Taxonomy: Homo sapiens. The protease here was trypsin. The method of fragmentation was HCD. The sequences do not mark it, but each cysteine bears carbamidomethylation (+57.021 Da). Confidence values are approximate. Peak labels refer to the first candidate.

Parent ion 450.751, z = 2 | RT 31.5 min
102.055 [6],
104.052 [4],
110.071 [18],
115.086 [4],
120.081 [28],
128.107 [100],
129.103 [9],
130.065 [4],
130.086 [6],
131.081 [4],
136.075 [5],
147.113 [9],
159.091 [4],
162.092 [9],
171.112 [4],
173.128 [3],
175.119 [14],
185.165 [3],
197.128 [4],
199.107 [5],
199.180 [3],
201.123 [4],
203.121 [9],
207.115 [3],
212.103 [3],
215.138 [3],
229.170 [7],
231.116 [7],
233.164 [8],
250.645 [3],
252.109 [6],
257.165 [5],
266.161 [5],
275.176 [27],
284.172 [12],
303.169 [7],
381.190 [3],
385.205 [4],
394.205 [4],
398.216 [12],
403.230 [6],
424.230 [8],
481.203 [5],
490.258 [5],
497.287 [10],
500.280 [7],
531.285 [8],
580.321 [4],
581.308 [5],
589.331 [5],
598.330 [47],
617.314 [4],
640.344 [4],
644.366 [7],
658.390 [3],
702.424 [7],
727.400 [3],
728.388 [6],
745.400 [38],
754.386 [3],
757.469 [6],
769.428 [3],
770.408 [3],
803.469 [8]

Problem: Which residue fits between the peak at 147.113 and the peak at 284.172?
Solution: The step is 137.059; histidine (H) has residue mass 137.059 and matches it.

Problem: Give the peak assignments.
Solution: 147.113 y1; 284.172 y2; 398.216 y3; 497.287 y4; 598.330 y5; 745.400 y6; 303.169 b2; 754.386 b6; 129.103 y1-H2O; 130.086 y1-NH3; 266.161 y2-H2O; 381.190 y3-NH3; 580.321 y5-H2O; 581.308 y5-NH3; 727.400 y6-H2O; 128.107 a1; 275.176 a2; 173.128 int. TV-CO; 201.123 int. TV; 252.109 int. NH; 110.071 imm(H); 120.081 imm(F)

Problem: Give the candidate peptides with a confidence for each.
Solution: (+42.01)-IFTVNHK (99%)